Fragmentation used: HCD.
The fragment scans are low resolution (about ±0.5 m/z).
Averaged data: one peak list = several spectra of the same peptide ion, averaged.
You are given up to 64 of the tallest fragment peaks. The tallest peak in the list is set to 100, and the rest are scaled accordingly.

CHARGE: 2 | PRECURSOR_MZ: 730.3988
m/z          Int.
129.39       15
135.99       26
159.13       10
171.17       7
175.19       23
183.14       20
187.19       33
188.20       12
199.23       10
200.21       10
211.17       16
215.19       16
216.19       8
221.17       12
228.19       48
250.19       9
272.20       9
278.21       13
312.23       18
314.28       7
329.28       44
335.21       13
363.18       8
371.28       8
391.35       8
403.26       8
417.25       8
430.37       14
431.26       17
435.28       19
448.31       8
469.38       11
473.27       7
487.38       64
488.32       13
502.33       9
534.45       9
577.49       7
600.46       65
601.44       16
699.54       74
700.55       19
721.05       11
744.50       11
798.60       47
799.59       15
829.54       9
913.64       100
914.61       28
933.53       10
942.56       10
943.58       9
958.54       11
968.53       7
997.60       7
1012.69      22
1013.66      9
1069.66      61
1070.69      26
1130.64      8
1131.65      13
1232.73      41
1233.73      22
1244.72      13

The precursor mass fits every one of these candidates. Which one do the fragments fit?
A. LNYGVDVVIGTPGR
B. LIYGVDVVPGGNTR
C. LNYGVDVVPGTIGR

(A)
In terms of matched b and y ions, the counts are 15 for A, 8 for B and 11 for C.

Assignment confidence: very strong
Fragment annotation:
175.19 → y1 +R
329.28 → y3 +PG
430.37 → y4 +T
487.38 → y5 +G
600.46 → y6 +I
699.54 → y7 +V
798.60 → y8 +V
913.64 → y9 +D
1012.69 → y10 +V
1069.66 → y11 +G
1232.73 → y12 +Y
228.19 → b2 +LN
391.35 → b3 +Y
448.31 → b4 +G
1131.65 → b11
215.19 → y2-17
312.23 → y3-17
469.38 → y5-18
211.17 → b2-17
431.26 → b4-17
744.50 → b7-17
488.32 → y5+i
601.44 → y6+i
700.55 → y7+i
799.59 → y8+i
914.61 → y9+i
1070.69 → y11+i
1233.73 → y12+i